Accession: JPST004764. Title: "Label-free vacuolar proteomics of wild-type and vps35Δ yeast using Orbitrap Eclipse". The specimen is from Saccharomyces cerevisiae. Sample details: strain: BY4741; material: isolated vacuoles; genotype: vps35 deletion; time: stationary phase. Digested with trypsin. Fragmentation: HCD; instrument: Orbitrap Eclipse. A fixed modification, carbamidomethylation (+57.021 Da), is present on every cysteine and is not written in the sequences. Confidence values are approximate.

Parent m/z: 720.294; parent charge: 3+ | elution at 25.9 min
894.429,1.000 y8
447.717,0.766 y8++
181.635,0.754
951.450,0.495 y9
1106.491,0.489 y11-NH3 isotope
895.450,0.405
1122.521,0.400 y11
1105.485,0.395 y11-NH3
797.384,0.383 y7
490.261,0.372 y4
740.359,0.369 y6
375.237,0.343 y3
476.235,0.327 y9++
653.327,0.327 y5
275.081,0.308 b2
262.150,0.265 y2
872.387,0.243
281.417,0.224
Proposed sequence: CNGQDM(ox)SEVGNGPGSYDISR, firm, 99%
Chemical formula: C84H131N27O36S2
Share of listed intensity explained: 79%
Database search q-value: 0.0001
Source protein: Iron transporter FTH1 (FTH1, P38310)
Species: Saccharomyces cerevisiae
Neutral mass: 2157.860 Da
Order not shown by the fragments: C1-N2, G3-V9, G10-N11, S19-R20